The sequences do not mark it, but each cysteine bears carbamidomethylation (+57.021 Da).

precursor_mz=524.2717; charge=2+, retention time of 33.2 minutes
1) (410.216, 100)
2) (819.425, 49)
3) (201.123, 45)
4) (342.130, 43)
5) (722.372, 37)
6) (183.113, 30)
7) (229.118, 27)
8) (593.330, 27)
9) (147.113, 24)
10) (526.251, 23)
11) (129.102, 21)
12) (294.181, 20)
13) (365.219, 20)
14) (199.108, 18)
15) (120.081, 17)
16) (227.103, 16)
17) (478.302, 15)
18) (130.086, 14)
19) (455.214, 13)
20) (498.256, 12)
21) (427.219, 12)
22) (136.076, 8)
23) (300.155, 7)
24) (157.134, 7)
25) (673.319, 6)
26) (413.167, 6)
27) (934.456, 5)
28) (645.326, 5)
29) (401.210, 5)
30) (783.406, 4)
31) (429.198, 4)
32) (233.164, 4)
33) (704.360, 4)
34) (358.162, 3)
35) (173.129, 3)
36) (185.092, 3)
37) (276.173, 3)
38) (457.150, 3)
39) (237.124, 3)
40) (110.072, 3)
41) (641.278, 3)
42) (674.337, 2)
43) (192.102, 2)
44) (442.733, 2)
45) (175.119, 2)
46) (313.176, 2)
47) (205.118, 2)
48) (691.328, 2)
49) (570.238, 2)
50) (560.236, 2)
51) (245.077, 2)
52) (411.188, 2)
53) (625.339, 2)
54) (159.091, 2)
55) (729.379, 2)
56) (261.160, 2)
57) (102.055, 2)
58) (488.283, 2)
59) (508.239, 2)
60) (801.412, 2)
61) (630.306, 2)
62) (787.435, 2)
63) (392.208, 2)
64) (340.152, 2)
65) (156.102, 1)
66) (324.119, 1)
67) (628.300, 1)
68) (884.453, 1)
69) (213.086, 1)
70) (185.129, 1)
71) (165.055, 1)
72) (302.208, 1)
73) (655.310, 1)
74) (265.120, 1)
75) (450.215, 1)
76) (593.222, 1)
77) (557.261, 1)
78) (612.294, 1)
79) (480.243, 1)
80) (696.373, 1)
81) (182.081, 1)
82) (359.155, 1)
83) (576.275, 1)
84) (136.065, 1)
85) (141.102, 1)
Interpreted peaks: 410.216 [y7++]; 819.425 [y7]; 201.123 [a2]; 342.130 [internal-DPE]; 722.372 [y6]; 229.118 [b2]; 593.330 [y5]; 147.113 [y1]; 526.251 [internal-PEDIA]; 129.102 [y1-H2O]; 294.181 [y2]; 365.219 [y3]; 199.108 [internal-PE-CO]; 120.081 [immonium F]; 227.103 [internal-PE]; 478.302 [y4]; 130.086 [y1-NH3]; 455.214 [b4]; 427.219 [a4]; 300.155 [internal-DIA]; 157.134 [internal-IA-CO]; 673.319 [internal-PEDIAF]; 934.456 [y8]; 401.210 [y7-H2O++]; 429.198 [internal-EDIA]; 704.360 [y6-H2O]; 358.162 [internal-EDI]; 185.092 [internal-DP-CO]; 276.173 [y2-H2O]; 570.238 [b5]; 245.077 [internal-ED]; 102.055 [immonium E]; 801.412 [y7-H2O]; 340.152 [internal-EDI-H2O]; 324.119 [internal-DPE-H2O]; 213.086 [internal-DP]; 185.129 [internal-IA]
Matches: {"LDPEDIAFK": "very strong"}
Elemental formula: C48H74N10O16
Calculated monoisotopic mass: 1046.5284 Da
Backbone bonds with an ion: 8 of 8
From protein: Translation machinery-associated protein 7 (TMA7, Q3E764)
Protein positions: 22-30
Taxon: Saccharomyces cerevisiae
Neutral mass: 1046.529 Da
Stretches of unproven order: none

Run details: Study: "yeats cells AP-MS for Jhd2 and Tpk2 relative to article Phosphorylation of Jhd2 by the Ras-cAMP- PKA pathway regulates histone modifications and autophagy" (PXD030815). The sample was prepared from Saccharomyces cerevisiae. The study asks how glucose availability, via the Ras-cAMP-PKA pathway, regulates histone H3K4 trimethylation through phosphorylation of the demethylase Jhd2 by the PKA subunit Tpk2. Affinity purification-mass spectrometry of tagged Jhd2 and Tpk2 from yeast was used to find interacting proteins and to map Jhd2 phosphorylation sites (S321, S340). Sample conditions: material: affinity-purified protein complexes from cell lysate; medium: YPD rich medium; time: grown to OD600 1.0; extract: anti-FLAG or IgG bead affinity purification, on-bead trypsin digest. The digest was prepared with trypsin. Instrument: Q Exactive HF (fragmentation by HCD).